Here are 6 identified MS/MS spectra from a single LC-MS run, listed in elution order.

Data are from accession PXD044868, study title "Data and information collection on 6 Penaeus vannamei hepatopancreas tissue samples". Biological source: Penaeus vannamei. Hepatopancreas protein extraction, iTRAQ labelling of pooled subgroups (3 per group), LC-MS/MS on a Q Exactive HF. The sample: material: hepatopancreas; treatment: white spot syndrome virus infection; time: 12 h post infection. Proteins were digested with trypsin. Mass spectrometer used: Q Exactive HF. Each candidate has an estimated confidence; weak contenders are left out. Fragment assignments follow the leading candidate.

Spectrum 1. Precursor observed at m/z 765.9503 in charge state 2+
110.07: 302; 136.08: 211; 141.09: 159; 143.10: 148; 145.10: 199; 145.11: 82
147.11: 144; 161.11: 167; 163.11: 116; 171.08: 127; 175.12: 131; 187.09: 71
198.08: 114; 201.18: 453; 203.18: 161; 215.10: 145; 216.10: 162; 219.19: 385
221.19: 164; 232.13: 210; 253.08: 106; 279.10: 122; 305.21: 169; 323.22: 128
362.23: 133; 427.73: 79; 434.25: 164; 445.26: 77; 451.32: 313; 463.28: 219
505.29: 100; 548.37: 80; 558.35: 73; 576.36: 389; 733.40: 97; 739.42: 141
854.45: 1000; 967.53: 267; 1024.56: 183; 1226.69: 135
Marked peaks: {"y1 +K(itraq8)": 451.32, "b1 +(itraq8)-E": 434.25, "b2 +A": 505.29, "b4 +ID": 733.40}
Top candidate: (itraq8)-EAIDSFIK(itraq8), strong

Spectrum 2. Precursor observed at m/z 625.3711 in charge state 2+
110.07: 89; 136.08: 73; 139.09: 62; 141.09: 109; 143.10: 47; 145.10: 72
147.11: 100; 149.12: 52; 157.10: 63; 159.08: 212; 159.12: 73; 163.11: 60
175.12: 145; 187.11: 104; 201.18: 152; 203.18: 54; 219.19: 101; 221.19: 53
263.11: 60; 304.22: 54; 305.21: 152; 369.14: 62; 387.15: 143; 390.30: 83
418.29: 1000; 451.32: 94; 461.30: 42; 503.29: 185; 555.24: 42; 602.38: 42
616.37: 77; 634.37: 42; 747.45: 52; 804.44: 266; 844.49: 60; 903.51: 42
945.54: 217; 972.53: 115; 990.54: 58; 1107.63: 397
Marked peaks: {"y1 +R": 175.12, "y4 +NLT": 503.29, "y7 +LLD": 844.49, "b4": 747.45, "parent-H2O++": 616.37}
Top candidate: (itraq8)-TLLDNLTR, strong

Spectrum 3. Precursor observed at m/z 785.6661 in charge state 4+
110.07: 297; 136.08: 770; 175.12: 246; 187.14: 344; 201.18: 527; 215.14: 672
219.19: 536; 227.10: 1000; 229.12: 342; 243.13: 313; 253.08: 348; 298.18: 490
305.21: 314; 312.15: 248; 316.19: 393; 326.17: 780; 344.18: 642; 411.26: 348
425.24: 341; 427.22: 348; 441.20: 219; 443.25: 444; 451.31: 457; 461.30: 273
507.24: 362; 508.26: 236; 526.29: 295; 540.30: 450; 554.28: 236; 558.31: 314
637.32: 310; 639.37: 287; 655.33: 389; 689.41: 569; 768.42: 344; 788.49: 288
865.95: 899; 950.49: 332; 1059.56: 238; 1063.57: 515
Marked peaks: {"y1 +K(itraq8)": 451.31, "y9++": 865.95, "b2 +(itraq8)-GV": 461.30, "b4 +LD": 689.41, "b5 +V": 788.49, "b8-NH3": 1059.56, "imm. Y": 136.08}
Top candidate: (itraq8)-GVLDVSNSYAVPFDEDEK(itraq8)DK(itraq8), strong

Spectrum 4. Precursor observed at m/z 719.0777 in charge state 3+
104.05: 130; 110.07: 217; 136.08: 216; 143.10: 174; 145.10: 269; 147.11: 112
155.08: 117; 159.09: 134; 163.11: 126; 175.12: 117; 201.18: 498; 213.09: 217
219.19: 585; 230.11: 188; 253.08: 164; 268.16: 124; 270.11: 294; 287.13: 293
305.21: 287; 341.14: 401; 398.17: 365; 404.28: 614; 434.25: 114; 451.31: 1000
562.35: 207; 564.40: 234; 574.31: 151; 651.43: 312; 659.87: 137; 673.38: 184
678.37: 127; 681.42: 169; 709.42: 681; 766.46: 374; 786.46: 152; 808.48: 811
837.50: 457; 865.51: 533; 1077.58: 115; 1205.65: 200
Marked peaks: {"y1 +K(itraq8)": 451.31, "y2 +L": 564.40, "y3 +S": 651.43, "y4 +D": 766.46, "y5 +A": 837.50, "b1 +(itraq8)-V": 404.28, "b3 +TG": 562.35, "b4 +F": 709.42, "b5 +V": 808.48, "b6 +G": 865.51, "b8 +PD": 1077.58, "b9 +Q": 1205.65, "a4": 681.42, "GP internal": 155.08, "PD internal": 213.09, "GPD internal": 270.11, "PDQ internal": 341.14, "GPDQ internal": 398.17}
Top candidate: (itraq8)-VTGFVGPDQLADSLK(itraq8), very strong

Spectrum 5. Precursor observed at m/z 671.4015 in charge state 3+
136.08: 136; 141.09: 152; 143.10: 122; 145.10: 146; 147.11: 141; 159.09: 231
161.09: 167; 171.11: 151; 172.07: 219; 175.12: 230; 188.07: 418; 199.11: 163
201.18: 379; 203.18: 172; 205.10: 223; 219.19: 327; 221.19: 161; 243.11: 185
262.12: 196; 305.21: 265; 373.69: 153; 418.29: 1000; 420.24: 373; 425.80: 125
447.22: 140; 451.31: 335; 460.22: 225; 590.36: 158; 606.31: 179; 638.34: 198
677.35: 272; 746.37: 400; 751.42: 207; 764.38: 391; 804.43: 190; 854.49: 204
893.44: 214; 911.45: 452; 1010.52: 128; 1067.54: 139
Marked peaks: {"y1 +R": 175.12, "b1 +(itraq8)-L": 418.29, "b2++ +K(itraq8)": 425.80, "b5++ +VDD": 590.36}
Top candidate: (itraq8)-LK(itraq8)VDDAIVFLDR, strong

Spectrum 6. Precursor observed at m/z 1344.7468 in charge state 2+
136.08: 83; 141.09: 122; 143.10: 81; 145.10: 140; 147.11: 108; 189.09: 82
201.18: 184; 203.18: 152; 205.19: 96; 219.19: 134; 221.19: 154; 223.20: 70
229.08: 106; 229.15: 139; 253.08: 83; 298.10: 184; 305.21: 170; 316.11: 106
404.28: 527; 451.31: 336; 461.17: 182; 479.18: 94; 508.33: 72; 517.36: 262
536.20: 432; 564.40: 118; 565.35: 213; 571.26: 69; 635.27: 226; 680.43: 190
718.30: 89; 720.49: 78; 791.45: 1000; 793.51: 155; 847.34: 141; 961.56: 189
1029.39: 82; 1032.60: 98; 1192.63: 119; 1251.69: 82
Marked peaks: {"y1 +K(itraq8)": 451.31, "y2 +L": 564.40, "y4 +GV": 720.49, "b1 +(itraq8)-V": 404.28, "b2 +I": 517.36, "b3 +Y": 680.43, "b4 +L": 793.51, "b8": 1251.69, "imm. Y": 136.08}
Top candidate: (itraq8)-VIYLLDDDVSSVDTEGVLK(itraq8), strong